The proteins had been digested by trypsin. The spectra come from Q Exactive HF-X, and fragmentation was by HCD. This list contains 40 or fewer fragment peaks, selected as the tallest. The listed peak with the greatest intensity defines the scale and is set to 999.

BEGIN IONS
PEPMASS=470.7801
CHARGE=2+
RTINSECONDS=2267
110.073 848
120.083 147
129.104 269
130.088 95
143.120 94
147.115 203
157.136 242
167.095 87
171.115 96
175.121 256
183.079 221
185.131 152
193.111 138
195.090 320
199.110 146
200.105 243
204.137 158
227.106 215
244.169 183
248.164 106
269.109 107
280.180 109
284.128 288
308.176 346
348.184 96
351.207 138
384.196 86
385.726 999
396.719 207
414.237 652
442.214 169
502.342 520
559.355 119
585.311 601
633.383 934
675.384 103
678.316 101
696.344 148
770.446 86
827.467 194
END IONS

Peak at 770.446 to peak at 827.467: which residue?
For a gap of 57.021, the match is glycine (G), with residue mass 57.021.

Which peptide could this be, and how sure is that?
- IGHMTLIR	almost certain

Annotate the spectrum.
175.121: y1+ | 502.342: y4+ | 633.383: y5+ | 770.446: y6+ | 385.726: y6++ | 827.467: y7+ | 414.237: y7++ | 171.115: b2+ | 308.176: b3+ | 143.120: a2+ | 280.180: a3+ | 167.095: internal GH-CO | 195.090: internal GH | 269.109: internal HM | 110.073: immonium H